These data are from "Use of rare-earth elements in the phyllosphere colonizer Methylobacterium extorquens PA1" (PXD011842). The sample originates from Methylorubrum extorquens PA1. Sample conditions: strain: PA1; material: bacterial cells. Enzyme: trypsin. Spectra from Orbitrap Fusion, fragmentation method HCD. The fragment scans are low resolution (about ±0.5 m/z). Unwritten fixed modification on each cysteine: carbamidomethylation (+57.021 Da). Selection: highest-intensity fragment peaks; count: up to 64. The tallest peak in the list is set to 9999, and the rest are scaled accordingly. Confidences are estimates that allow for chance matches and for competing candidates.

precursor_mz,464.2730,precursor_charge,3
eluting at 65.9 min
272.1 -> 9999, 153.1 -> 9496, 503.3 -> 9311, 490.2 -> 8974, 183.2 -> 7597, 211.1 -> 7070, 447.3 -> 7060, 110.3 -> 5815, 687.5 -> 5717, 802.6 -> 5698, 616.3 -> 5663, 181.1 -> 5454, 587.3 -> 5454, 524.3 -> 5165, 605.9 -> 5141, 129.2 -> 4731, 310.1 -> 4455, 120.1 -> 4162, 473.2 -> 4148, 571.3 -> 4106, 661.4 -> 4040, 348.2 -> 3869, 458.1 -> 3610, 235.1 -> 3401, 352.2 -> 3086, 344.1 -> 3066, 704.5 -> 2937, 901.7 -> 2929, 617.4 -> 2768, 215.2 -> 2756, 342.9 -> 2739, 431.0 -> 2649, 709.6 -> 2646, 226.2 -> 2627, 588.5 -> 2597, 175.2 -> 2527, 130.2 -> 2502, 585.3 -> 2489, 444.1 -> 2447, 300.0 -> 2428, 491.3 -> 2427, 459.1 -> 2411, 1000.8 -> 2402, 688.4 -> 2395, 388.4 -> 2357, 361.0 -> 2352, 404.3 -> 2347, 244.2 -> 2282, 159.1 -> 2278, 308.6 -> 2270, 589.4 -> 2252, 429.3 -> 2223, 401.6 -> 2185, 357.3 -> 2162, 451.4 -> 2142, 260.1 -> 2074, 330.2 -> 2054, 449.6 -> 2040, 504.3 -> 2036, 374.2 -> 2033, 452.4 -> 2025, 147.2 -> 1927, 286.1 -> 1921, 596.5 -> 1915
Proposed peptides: {"(+43.01)-HPLVVDALDKLK": 0.75}
Assignments: 129.2 -> y1-H2O, 147.2 -> y1, 153.1 -> a1, 181.1 -> b1, 260.1 -> y2 or b2-H2O, 344.1 -> y6(2+), 388.4 -> y3 or b7(2+), 401.6 -> y7(2+), 404.3 -> y11(3+), 451.4 -> y8(2+), 490.2 -> b4, 491.3 -> b4+i, 503.3 -> y4, 504.3 -> y4+i, 571.3 -> b5-H2O, 605.9 -> y11(2+), 616.3 -> y5, 617.4 -> y5+i, 687.5 -> y6, 688.4 -> y6+i, 704.5 -> b6, 802.6 -> y7